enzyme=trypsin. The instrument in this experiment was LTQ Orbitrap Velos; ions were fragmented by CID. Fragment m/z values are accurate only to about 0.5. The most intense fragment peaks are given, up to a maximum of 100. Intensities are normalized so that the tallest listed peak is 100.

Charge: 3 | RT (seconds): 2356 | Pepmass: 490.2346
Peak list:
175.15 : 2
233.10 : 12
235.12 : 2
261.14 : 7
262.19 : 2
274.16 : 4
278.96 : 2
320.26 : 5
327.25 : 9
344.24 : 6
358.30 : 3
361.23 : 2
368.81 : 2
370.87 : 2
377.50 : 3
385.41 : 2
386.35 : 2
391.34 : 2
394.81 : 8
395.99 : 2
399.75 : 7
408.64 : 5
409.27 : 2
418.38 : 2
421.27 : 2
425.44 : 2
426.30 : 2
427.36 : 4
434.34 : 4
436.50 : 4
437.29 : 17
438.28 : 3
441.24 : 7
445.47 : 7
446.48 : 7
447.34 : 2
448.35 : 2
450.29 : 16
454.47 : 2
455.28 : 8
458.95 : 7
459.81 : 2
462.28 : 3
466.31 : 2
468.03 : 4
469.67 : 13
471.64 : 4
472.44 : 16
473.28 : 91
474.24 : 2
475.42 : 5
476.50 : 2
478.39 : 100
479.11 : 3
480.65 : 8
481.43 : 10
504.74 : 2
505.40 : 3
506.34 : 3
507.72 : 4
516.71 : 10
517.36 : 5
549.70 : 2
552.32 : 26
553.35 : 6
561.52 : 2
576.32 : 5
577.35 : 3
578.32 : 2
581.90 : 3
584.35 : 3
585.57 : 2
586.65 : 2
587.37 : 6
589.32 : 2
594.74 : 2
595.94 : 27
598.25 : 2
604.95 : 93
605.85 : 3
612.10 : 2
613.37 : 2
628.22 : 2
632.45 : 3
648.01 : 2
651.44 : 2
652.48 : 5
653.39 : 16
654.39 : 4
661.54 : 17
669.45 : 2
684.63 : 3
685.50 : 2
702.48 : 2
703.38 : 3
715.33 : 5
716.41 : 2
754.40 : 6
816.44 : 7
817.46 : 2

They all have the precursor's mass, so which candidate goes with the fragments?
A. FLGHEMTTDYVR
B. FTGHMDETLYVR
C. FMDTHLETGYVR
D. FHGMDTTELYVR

Answer: A
Matched b and y ion counts: 23 for A, 12 for B, 10 for C and 11 for D.

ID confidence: near certain
Peak assignments:
| m/z | ion |
|---|---|
| 604.95 | y10++ |
| 595.94 | y10-H2O++ |
| 552.32 | y4+ |
| 661.54 | y11++ |
| 437.29 | y3+ |
| 653.39 | y5+ |
| 450.29 | b8-H2O++ |
| 516.71 | b9++ |
| 327.25 | y5++ |
| 455.28 | b4+ |
| 261.14 | b2+ |
| 816.44 | b7+ |
| 553.35 | y4+ isotope |
| 754.40 | y6+ |
| 715.33 | b6+ |
| 576.32 | y9++ |
| 654.39 | y5+ isotope |
| 274.16 | y2+ |
| 584.35 | b5+ |
| 438.28 | y3+ isotope |
| 716.41 | b6+ isotope |
| 817.46 | b7+ isotope |